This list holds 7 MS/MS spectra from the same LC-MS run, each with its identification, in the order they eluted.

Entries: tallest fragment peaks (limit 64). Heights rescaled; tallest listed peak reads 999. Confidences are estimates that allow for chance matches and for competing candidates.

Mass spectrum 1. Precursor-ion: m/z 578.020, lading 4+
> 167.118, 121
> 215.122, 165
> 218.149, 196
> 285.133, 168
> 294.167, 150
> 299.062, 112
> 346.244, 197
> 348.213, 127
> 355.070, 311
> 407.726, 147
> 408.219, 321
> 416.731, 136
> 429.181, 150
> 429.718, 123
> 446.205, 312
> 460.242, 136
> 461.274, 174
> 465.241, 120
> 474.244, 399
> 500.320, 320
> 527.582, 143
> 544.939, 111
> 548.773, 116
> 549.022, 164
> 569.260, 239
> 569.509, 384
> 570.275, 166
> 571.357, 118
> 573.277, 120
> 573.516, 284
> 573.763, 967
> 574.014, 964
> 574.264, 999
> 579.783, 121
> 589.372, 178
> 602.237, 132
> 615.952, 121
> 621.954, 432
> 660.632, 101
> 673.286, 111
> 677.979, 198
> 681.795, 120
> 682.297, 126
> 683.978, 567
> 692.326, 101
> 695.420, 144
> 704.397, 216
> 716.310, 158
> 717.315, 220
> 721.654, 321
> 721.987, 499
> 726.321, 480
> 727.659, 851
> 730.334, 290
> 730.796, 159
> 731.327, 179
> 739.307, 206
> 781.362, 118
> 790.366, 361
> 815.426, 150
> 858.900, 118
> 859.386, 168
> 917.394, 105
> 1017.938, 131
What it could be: {"KMADFHKEEMDDQDKDKAK": 0.99}
Monoisotopic mass: 2308.0464 Da
Intensity explained: 71%
Source protein: Thyroid hormone receptor-associated protein 3 (THRAP3, Q9Y2W1)
Peak annotations: 218.149 y2; 285.133 int FH; 346.244 y3; 407.726 y7-H2O²⁺; 408.219 y7-NH3²⁺; 416.731 y7²⁺; 429.181 b4-NH3; 429.718 b7²⁺; 446.205 b4; 461.274 y4; 465.241 y8-H2O²⁺; 474.244 y8²⁺; 571.357 y5-H2O; 573.516 p-H2O⁴⁺; 573.763 p-NH3⁴⁺; 574.014 p-NH3⁴⁺ isotope; 574.264 p-NH3⁴⁺ 2nd isotope; 589.372 y5; 621.954 y15³⁺; 673.286 b11-NH3²⁺; 681.795 b11²⁺; 682.297 b11²⁺ isotope; 683.978 y17³⁺; 704.397 y6; 717.315 y12-H2O²⁺; 721.654 b18³⁺; 721.987 b18³⁺ isotope; 726.321 y12²⁺; 727.659 y18³⁺; 730.334 b6; 730.796 b12-NH3²⁺; 739.307 b12²⁺; 781.362 y13-H2O²⁺; 790.366 y13²⁺; 815.426 y7-NH3; 858.900 y14²⁺

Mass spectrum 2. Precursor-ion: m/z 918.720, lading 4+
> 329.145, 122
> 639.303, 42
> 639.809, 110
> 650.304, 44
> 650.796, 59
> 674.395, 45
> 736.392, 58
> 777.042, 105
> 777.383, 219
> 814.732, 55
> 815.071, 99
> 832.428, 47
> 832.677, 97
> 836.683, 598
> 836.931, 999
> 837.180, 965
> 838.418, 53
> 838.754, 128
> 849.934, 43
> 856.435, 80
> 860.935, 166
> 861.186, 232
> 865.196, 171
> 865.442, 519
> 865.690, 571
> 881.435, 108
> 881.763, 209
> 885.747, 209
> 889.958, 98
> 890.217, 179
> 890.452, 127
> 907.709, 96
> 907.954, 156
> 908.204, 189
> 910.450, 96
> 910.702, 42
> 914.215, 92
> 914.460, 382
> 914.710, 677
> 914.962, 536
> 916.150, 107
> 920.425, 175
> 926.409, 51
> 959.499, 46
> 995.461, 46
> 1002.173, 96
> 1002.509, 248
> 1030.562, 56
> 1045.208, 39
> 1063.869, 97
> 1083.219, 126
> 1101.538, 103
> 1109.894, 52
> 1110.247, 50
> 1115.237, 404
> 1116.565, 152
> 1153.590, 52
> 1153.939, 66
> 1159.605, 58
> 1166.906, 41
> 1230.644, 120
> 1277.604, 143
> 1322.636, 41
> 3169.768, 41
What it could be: {"DVNPGGKEETPGQRPAVTETHQLAELNEKKNER": 0.90}
Monoisotopic mass: 3670.8299 Da
Intensity explained: 73%
Source protein: Serine/arginine repetitive matrix protein 2 (SRRM2, Q9UQ35)
Peak annotations: 329.145 b3; 674.395 y5; 736.392 y12²⁺; 777.042 b22³⁺; 777.383 b22³⁺ isotope; 814.732 b23³⁺; 815.071 b23³⁺ isotope; 836.683 y30⁴⁺; 836.931 y30⁴⁺ isotope; 837.180 y30⁴⁺ 2nd isotope; 838.418 b24³⁺; 838.754 b24³⁺ isotope; 865.196 y31⁴⁺; 865.442 y31⁴⁺ isotope; 865.690 y31⁴⁺ 2nd isotope; 881.435 b25³⁺; 881.763 b25³⁺ isotope; 889.958 y32⁴⁺; 890.217 y32⁴⁺ isotope; 914.215 p-H2O⁴⁺; 914.460 p-NH3⁴⁺; 914.710 p-NH3⁴⁺ isotope; 914.962 p-NH3⁴⁺ 2nd isotope; 916.150 y24³⁺; 1002.173 y26³⁺; 1002.509 y26³⁺ isotope; 1030.562 y8; 1063.869 y28³⁺; 1115.237 y30³⁺; 1159.605 y9; 1230.644 y10

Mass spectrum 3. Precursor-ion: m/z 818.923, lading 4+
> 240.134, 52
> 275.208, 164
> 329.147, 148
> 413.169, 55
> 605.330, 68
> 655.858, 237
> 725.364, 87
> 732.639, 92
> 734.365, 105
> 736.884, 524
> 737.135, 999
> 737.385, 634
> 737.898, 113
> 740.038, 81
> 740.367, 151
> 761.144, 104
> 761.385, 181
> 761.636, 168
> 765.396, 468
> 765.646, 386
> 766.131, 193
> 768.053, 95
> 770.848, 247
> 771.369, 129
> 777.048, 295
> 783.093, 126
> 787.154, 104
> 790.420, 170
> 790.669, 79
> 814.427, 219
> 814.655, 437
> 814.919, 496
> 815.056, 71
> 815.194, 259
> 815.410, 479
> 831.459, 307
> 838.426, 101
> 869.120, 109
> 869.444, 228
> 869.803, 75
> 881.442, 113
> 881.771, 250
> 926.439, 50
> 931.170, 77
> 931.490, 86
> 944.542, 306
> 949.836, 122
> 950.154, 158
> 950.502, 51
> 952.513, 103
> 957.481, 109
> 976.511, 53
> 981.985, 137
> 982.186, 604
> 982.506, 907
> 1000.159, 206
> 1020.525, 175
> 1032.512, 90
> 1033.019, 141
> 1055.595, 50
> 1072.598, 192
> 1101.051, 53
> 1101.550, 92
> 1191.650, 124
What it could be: {"DVNPGGKEETPGQRPAVTETHQLAELNEKK": 0.90}
Monoisotopic mass: 3271.6433 Da
Intensity explained: 59%
Source protein: Serine/arginine repetitive matrix protein 2 (SRRM2, Q9UQ35)
Peak annotations: 275.208 y2; 329.147 b3; 605.330 y10²⁺; 655.858 y11²⁺; 734.365 b21³⁺; 736.884 y27⁴⁺; 737.135 y27⁴⁺ isotope; 737.385 y27⁴⁺ 2nd isotope; 765.396 y28⁴⁺; 765.646 y28⁴⁺ isotope; 777.048 b22³⁺; 783.093 y21³⁺; 814.427 p-H2O⁴⁺; 814.655 p-NH3⁴⁺; 831.459 y7; 838.426 b24³⁺; 869.120 y23³⁺; 881.442 b25³⁺; 881.771 b25³⁺ isotope; 926.439 b9; 944.542 y8; 949.836 y26³⁺; 981.985 b19²⁺; 982.186 y27³⁺; 1000.159 b28³⁺; 1032.512 b20²⁺; 1033.019 b20²⁺ isotope; 1055.595 y9-NH3; 1072.598 y9; 1101.051 b21²⁺; 1101.550 b21²⁺ isotope; 1191.650 y10-H2O

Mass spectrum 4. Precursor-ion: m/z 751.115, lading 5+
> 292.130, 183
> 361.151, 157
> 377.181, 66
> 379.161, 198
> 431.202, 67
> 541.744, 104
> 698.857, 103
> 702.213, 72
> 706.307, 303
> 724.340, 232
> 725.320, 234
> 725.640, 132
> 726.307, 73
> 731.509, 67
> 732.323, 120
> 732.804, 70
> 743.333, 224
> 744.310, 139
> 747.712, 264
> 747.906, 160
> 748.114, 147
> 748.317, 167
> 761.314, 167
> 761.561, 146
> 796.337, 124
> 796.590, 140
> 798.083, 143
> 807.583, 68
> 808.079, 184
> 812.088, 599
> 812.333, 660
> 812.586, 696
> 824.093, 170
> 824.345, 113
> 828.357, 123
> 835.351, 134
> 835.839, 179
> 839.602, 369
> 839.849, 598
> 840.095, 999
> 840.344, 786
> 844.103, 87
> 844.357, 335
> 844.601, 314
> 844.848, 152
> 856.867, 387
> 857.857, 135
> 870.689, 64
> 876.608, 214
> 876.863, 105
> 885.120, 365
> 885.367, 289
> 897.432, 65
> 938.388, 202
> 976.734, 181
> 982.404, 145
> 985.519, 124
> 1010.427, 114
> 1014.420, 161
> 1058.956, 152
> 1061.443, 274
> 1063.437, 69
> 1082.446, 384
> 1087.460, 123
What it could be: {"NTYQGFNGM[Oxidation]DRDYGPGSYGGMDRDYGHGSYGGQR": 0.90}
Monoisotopic mass: 3750.5237 Da
Intensity explained: 27%
Source protein: DBIRD complex subunit ZNF326 (ZNF326, Q5BKZ1)
Peak annotations: 361.151 b3-H2O; 379.161 b3; 431.202 y8²⁺; 706.307 y20³⁺; 724.340 y7; 725.320 y21³⁺; 747.712 p-NH3⁵⁺; 747.906 p-NH3⁵⁺ isotope; 748.114 p-NH3⁵⁺ 2nd isotope; 748.317 p-NH3⁵⁺ 3rd isotope; 828.357 y15²⁺; 856.867 y16²⁺; 857.857 b15-H2O²⁺; 938.388 y17²⁺; 1010.427 y19²⁺; 1014.420 y28³⁺; 1058.956 y20²⁺; 1063.437 y29³⁺; 1082.446 y30³⁺; 1087.460 y21²⁺

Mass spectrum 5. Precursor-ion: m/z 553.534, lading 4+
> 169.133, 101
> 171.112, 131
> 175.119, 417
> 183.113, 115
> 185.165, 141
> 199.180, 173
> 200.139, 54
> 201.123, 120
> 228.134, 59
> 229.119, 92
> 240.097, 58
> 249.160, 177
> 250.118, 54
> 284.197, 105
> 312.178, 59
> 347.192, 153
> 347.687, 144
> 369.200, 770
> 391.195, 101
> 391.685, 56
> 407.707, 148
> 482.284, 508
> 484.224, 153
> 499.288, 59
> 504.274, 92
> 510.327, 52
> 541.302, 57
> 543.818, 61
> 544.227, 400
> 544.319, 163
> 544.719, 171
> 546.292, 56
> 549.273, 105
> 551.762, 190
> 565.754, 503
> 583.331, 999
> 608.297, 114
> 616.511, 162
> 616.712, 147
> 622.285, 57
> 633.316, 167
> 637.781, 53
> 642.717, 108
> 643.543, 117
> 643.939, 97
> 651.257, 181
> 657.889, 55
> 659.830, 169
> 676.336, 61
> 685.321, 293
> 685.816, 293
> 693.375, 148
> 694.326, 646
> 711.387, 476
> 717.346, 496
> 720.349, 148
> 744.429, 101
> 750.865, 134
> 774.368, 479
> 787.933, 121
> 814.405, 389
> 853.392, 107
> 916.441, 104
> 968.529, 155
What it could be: {"C[Carbamidomethyl]ENKHIANYISGIQTIGHR": 0.99}
Monoisotopic mass: 2210.1015 Da
Intensity explained: 55%
Source protein: Splicing factor 3B subunit 3 (SF3B3, Q15393)
Peak annotations: 171.112 int GI; 175.119 y1; 183.113 int IS-H2O; 201.123 int IS; 312.178 y2; 347.192 y6-H2O²⁺; 347.687 y6-NH3²⁺; 369.200 y3; 391.195 int NYI; 391.685 b6²⁺; 482.284 y4; 484.224 b8²⁺; 541.302 y10²⁺; 549.273 p-NH3⁴⁺; 565.754 b9²⁺; 583.331 y5; 651.257 b5-H2O; 685.321 b12-H2O²⁺; 685.816 b12-NH3²⁺; 693.375 y6-H2O; 694.326 b12²⁺; 711.387 y6; 750.865 b13²⁺; 853.392 b7; 968.529 y9

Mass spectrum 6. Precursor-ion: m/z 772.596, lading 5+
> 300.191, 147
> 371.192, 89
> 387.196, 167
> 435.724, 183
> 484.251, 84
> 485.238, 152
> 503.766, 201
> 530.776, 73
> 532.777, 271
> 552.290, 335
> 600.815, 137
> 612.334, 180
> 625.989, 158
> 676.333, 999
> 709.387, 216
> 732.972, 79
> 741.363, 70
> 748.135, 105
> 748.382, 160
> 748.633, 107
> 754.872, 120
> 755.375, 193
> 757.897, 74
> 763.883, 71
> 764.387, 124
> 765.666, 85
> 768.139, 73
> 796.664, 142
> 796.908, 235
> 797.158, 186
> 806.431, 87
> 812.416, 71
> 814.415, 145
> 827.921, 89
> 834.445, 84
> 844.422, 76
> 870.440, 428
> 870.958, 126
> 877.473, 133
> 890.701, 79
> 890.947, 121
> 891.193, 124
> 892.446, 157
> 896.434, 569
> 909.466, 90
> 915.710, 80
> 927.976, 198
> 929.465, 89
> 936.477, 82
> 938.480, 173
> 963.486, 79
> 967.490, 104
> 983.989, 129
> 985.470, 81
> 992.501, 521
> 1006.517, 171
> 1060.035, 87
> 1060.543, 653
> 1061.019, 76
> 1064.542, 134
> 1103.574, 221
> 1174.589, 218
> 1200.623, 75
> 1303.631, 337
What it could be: {"SIVWDEKKNQWVNLNEPEEEKKAPPPPPTSM[Oxidation]PK": 0.90}
Monoisotopic mass: 3857.9298 Da
Intensity explained: 43%
Source protein: Protein transport protein Sec16A (SEC16A, O15027)
Peak annotations: 300.191 b3; 387.196 y7²⁺; 435.724 y8²⁺; 484.251 y9²⁺; 532.777 y10²⁺; 612.334 y6-CH4SO; 625.989 y17³⁺; 676.333 y6; 709.387 y7-CH4SO; 748.382 b12-H2O²⁺; 755.375 y7-H2O; 814.415 b13²⁺; 870.440 y8; 870.958 b14²⁺; 927.976 b15²⁺; 929.465 y17-H2O²⁺; 938.480 y17²⁺; 967.490 y9; 983.989 b16-NH3²⁺; 992.501 b16²⁺; 1064.542 y10

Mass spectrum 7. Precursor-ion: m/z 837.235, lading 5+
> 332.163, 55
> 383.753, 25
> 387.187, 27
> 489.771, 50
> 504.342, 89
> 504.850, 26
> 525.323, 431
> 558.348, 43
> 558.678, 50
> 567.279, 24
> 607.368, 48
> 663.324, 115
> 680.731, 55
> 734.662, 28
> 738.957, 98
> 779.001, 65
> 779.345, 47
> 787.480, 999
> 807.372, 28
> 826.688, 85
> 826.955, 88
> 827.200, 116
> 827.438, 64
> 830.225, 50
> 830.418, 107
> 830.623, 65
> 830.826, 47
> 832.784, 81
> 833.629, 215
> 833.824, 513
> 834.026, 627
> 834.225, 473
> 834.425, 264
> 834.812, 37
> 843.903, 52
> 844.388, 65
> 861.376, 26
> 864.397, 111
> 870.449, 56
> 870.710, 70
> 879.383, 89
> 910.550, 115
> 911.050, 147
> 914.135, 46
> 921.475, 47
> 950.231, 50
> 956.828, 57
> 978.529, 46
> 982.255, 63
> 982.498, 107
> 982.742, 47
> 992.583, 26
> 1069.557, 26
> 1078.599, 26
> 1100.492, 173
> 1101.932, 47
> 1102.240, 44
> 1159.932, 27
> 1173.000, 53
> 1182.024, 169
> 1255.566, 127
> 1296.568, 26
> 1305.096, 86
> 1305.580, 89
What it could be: {"EKENGFSSPPQIKDEPEDDGYFVPPKEDIKPLKRPR": 0.90}
Monoisotopic mass: 4181.1069 Da
Intensity explained: 74%
Source protein: DNA topoisomerase 1 (TOP1, P11387)
Peak annotations: 383.753 y6²⁺; 387.187 b3; 504.342 y8²⁺; 525.323 y13³⁺; 558.348 y14³⁺; 558.678 y14³⁺ isotope; 567.279 int PPKED; 607.368 y15³⁺; 680.731 y17³⁺; 738.957 y12²⁺; 787.480 y13²⁺; 832.784 y21³⁺; 833.629 p-H2O⁵⁺; 833.824 p-NH3⁵⁺; 834.026 p-NH3⁵⁺ isotope; 834.225 p-NH3⁵⁺ 2nd isotope; 834.425 p-NH3⁵⁺ 3rd isotope; 843.903 b15²⁺; 861.376 b8-H2O; 879.383 b8; 910.550 y15²⁺; 911.050 y15²⁺ isotope; 914.135 y23³⁺; 956.828 y24³⁺; 1069.557 y27³⁺; 1100.492 b20²⁺; 1101.932 y28³⁺; 1159.932 y30³⁺; 1173.000 b21-H2O²⁺; 1182.024 b21²⁺; 1255.566 b22²⁺; 1296.568 b23-NH3²⁺; 1305.096 b23²⁺

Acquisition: Species: Homo sapiens. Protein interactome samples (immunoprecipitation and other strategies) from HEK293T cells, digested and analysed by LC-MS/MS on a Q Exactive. Experimental condition: strain: HEK293T; material: cells. Enzyme used for proteolysis: trypsin. Fragmentation method: HCD.